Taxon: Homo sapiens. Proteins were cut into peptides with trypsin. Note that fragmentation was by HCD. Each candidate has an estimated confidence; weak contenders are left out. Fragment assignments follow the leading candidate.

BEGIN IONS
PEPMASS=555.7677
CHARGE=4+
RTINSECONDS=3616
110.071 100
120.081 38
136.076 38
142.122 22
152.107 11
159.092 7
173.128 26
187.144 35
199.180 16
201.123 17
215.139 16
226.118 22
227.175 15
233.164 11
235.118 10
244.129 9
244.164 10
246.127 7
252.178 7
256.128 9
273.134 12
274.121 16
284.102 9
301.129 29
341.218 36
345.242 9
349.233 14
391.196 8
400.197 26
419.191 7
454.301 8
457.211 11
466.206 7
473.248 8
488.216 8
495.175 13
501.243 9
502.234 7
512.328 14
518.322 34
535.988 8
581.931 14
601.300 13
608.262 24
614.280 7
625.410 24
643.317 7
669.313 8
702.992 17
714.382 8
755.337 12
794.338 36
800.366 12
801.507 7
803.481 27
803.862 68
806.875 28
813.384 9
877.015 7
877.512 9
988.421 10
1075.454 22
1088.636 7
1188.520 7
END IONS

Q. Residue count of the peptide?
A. Residue count: 18.

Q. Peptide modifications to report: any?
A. Yes. Mods: carbamidomethylation on C16 and carbamidomethylation on C17.

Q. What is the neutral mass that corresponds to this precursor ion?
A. 2219.042 Da [(m/z − 1.00728) × 4].

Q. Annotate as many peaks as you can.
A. 495.18 -> y3 +C(cam)C(cam)R, 608.26 -> y4 +L, 794.34 -> y5 +W, 466.21 -> y6²⁺ +H, 988.42 -> y7 +G, 1075.45 -> y8 +S, 1188.52 -> y9 +L, 755.34 -> y12²⁺ +SAY, 803.86 -> y13²⁺ +P, 581.93 -> y14³⁺ +H, 669.31 -> y16³⁺ +VY, 502.23 -> y16⁴⁺, 702.99 -> y17³⁺ +T, 215.14 -> b2 +LT, 187.14 -> a2, 256.13 -> PSA internal, 400.20 -> VYH internal, 419.19 -> PSAY internal, 501.24 -> TVYH internal, 110.07 -> immonium H, 136.08 -> immonium Y, 159.09 -> immonium W

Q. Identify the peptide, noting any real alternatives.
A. LTVYHPSAYLSGHWLC(cam)C(cam)R
Certainty: 99%
Other contenders: -